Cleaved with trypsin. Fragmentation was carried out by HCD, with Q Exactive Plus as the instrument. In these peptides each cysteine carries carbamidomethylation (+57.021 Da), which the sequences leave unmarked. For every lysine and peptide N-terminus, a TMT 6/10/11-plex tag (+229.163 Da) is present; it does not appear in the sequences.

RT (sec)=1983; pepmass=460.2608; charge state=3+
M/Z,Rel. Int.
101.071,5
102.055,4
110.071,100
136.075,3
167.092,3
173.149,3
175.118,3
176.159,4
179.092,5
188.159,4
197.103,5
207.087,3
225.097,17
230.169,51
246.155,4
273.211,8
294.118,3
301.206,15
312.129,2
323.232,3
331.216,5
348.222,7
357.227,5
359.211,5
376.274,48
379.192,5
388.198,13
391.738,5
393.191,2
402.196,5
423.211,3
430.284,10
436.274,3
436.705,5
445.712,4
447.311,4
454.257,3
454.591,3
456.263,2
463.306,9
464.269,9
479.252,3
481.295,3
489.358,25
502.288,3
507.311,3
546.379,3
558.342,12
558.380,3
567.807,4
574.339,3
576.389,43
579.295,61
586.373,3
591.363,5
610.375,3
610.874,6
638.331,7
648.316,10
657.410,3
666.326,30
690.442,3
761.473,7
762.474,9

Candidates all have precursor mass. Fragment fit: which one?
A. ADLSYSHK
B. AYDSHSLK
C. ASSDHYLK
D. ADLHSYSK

B
Tally of matched b and y ions: 2 for A, 10 for B, 4 for C and 3 for D.

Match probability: 99%
Peak annotations: 110.071 = immonium H, 136.075 = immonium Y, 197.103 = int. SH-CO, 207.087 = int. SH-H2O, 225.097 = int. SH, 230.169 = tag ion, 273.211 = a1, 294.118 = int. SHS-H2O, 301.206 = b1, 312.129 = int. SHS, 348.222 = y4-H2O++, 357.227 = y4++, 376.274 = y1, 391.738 = y5-H2O++, 393.191 = b5-H2O++, 402.196 = b5++, 436.274 = a2, 436.705 = b6-H2O++, 445.712 = b6++, 454.257 = p-H2O+++, 454.591 = p-H2O+++ M+1, 464.269 = b2, 489.358 = y2, 558.380 = y3-H2O, 576.389 = y3, 579.295 = b3, 638.331 = a4, 648.316 = b4-H2O, 666.326 = b4